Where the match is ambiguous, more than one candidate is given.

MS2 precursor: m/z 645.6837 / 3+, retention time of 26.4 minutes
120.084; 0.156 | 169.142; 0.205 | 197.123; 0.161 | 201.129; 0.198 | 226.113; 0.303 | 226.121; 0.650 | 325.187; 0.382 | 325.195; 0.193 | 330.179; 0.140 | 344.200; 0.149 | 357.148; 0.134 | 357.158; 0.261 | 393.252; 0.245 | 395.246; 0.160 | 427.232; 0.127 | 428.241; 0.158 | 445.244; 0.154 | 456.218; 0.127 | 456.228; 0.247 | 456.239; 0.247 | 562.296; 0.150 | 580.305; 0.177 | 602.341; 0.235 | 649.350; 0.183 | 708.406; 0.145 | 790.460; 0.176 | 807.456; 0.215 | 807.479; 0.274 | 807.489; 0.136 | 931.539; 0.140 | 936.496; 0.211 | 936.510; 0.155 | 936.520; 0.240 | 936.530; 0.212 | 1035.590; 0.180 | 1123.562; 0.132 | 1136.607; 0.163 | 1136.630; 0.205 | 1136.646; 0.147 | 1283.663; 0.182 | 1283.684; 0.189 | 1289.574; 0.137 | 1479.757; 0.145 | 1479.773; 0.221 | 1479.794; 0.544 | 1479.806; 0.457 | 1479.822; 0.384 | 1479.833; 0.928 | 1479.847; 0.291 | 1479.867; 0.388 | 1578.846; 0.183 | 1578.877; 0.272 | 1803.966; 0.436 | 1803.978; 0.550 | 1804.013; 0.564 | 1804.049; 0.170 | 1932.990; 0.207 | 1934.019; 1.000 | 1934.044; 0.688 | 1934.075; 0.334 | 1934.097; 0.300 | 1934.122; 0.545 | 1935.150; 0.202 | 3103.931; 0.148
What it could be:
#1 MPQVPVFTVEVKNYGVK: confident, 99%
Modifications: none
Calculated monoisotopic mass: 1934.0336 Da
Matched intensity: 19%
Cleavages seen: 10 of 16
Organism: Homo sapiens
Order not shown by the fragments: P2-Q3, P5-V6, N13-K17
Fragment assignments:
b3: 357.158
b4: 456.228
y5: 580.305
y6: 708.406
y7-NH3: 790.460
y7: 807.479
y8: 936.510
y9: 1035.590
y10: 1136.630
y11: 1283.684
y13: 1479.822
y14: 1578.877
y16: 1804.013

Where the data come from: Origin (species): Homo sapiens. Sample conditions: run type: fraction series; strain: IHW09072; material: HLA-homozygous B lymphoblastoid cells; medium: RPMI with 15% fetal bovine serum and sodium pyruvate; extract: HLA-DQ-bound peptides (SPVL3 antibody affinity eluate); fraction: RP-HPLC fraction 23. Which protease was used? None; the peptides were measured undigested. MS used: TripleTOF 5600.